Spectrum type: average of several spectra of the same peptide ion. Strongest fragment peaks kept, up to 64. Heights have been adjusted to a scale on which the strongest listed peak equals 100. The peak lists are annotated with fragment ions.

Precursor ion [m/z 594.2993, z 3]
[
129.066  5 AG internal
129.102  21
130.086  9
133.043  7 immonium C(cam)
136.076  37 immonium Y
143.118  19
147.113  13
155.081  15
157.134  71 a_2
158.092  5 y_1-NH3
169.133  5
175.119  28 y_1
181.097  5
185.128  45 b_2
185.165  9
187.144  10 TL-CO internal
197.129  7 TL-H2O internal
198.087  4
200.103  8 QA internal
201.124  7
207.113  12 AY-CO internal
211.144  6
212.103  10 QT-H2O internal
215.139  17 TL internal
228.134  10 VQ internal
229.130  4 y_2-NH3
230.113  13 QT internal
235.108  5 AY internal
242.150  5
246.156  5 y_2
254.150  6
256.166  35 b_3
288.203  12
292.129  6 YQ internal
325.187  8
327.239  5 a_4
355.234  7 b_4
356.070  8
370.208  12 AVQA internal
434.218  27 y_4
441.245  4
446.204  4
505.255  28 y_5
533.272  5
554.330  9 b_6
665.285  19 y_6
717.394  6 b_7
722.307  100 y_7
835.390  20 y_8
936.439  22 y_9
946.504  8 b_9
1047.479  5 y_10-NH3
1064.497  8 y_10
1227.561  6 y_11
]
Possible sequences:
- AIAVQAYQTLGC[Carbamidomethyl]AGMAR: confident
Bonds covered: 13 of 16
Species: Escherichia coli
Order not fixed by the main ion series: A1-I2, Q5-A6, G14-M15

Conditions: The origin of the sample is Escherichia coli. Fragmented by HCD.